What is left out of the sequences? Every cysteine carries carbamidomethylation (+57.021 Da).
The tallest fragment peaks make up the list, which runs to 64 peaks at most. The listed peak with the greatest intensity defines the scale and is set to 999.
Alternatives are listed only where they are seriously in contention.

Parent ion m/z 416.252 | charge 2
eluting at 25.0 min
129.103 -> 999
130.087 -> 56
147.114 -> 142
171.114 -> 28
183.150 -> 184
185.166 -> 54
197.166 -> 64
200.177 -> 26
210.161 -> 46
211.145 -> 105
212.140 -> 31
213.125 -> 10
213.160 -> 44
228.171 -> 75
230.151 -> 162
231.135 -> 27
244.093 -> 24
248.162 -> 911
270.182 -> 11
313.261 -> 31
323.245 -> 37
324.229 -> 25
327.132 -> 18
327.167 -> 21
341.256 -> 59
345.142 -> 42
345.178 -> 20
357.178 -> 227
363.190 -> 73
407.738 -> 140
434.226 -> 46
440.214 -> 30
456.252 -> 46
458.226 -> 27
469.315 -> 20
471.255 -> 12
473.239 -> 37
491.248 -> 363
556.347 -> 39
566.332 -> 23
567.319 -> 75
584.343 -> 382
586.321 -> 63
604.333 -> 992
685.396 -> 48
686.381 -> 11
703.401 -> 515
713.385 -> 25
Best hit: KVIGADTK
Estimated probability: 0.99
Share of listed intensity explained: 93%
Cleavages seen: 7 of 7
From protein: Isopentenyl-diphosphate delta-isomerase 2 (IDI2, Q9BXS1)
Location: 29-36
Peak annotations: 147.114 [y1] | 248.162 [y2] | 363.190 [y3] | 434.226 [y4] | 491.248 [y5] | 604.333 [y6] | 703.401 [y7] | 228.171 [b2] | 341.256 [b3] | 469.315 [b5] | 584.343 [b6] | 685.396 [b7] | 129.103 [y1-H2O] | 130.087 [y1-NH3] | 230.151 [y2-H2O] | 231.135 [y2-NH3] | 345.178 [y3-H2O] | 473.239 [y5-H2O] | 586.321 [y6-H2O] | 686.381 [y7-NH3] | 210.161 [b2-H2O] | 211.145 [b2-NH3] | 323.245 [b3-H2O] | 324.229 [b3-NH3] | 566.332 [b6-H2O] | 567.319 [b6-NH3] | 200.177 [a2] | 313.261 [a3] | 556.347 [a6] | 407.738 [p-NH3^2] | 171.114 [internal-IG] | 185.166 [internal-VI-CO] | 213.160 [internal-VI] | 244.093 [internal-GAD] | 270.182 [internal-VIG] | 345.142 [internal-GADT] | 357.178 [internal-IGAD]

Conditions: organism=Homo sapiens. The peptide ions were fragmented by HCD.